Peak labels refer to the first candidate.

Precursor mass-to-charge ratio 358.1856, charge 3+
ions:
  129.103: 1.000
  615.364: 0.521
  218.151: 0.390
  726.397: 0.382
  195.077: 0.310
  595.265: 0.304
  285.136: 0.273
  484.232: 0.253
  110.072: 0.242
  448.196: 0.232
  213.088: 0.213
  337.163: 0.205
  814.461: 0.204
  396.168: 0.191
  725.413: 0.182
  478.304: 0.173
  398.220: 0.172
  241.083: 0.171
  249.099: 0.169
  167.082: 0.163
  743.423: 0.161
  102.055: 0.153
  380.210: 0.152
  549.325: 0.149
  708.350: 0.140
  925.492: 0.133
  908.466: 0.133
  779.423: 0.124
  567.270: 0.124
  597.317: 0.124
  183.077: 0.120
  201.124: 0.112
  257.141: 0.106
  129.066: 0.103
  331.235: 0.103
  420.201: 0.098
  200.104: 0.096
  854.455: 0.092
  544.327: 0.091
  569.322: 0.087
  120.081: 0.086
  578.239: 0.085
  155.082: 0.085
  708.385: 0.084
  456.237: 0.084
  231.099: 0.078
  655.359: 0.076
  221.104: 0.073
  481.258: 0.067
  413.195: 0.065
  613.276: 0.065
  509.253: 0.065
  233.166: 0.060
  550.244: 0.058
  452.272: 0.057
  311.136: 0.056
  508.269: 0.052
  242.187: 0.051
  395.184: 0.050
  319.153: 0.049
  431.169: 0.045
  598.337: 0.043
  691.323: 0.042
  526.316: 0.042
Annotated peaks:
ion	m/z
y2	218.151
y3	331.235
y4	478.304
y5	615.364
y6	743.423
y7	814.461
y2-NH3	201.124
y5-NH3	598.337
y6-NH3	726.397
y8-H2O	925.492
b2-H2O	241.083
a1	102.055
a2	231.099
AQH internal	337.163
HFI internal	398.220
QHF internal	413.195
AQHF internal	484.232
HFIK internal	526.316
imm H	110.072
imm F	120.081
Putative IDs:
1. EEAQHFIKA: 99%
Mods: none
Molecular formula: C48H73N13O15
Monoisotopic mass: 1071.5349 Da
Mass error: +0.1 ppm
Explained intensity: 38%
Cleavages seen: 6 of 8
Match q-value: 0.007
Protein: AP-4 complex accessory subunit Tepsin (TEPSIN, Q96N21)
Protein's organism: Homo sapiens
Observed mass: 1071.535 Da
Stretches of unproven order: K8-A9

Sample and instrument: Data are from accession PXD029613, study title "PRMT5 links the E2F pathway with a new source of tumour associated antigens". Derived from Homo sapiens. Conditions of this sample: strain: HCT116; material: colon cancer cells. The spectra come from peptides that were not subjected to protease digestion. Analysis was carried out on Orbitrap Fusion Lumos.